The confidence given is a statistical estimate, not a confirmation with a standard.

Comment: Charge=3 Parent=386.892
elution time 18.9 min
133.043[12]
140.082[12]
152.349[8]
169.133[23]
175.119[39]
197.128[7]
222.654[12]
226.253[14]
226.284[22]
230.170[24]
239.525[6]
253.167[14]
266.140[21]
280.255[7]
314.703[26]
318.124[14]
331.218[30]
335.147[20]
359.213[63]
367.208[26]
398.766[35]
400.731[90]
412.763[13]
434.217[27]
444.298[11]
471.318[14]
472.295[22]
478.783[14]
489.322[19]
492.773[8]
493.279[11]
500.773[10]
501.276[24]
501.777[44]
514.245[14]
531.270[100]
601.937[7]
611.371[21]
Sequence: (tmt)-EIRPVC(cam)R - 0.99
PTMs: a TMT 6/10/11-plex tag on the N-terminus and carbamidomethylation on C6; Calculated monoisotopic mass: 1157.6542 Da; Intensity explained: 66%; Cleavages seen: 6 of 6; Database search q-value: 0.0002; Protein: Spliceosome RNA helicase DDX39B (DDX39B, Q13838); Position in protein: 234-240
Interpreted peaks:
133.043[12] = imm. C(cam)
140.082[12] = ?
152.349[8] = ?
169.133[23] = internal PV-CO
175.119[39] = y1
197.128[7] = internal PV
222.654[12] = ?
226.253[14] = ?
226.284[22] = ?
230.170[24] = tag ion
239.525[6] = ?
253.167[14] = ?
266.140[21] = y4++
280.255[7] = ?
314.703[26] = b3++
318.124[14] = y2-NH3
331.218[30] = a1
335.147[20] = y2
359.213[63] = b1
367.208[26] = ?
398.766[35] = ?
400.731[90] = y6++
412.763[13] = b5++
434.217[27] = y3
444.298[11] = a2
471.318[14] = ?
472.295[22] = b2
478.783[14] = ?
489.322[19] = ?
492.773[8] = b6++
493.279[11] = ?
500.773[10] = ?
501.276[24] = ?
501.777[44] = ?
514.245[14] = y4-NH3
531.270[100] = y4
601.937[7] = ?
611.371[21] = b3-NH3

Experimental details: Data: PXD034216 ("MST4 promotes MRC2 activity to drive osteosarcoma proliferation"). The sample comes from Homo sapiens. Conditions of this sample: strain: SaOS-2; material: osteosarcoma cells; tmt mix: MST4 overexpression and empty vector control, three replicates each. Enzyme: trypsin. Instrument used: Orbitrap Fusion. Fragmentation used: HCD.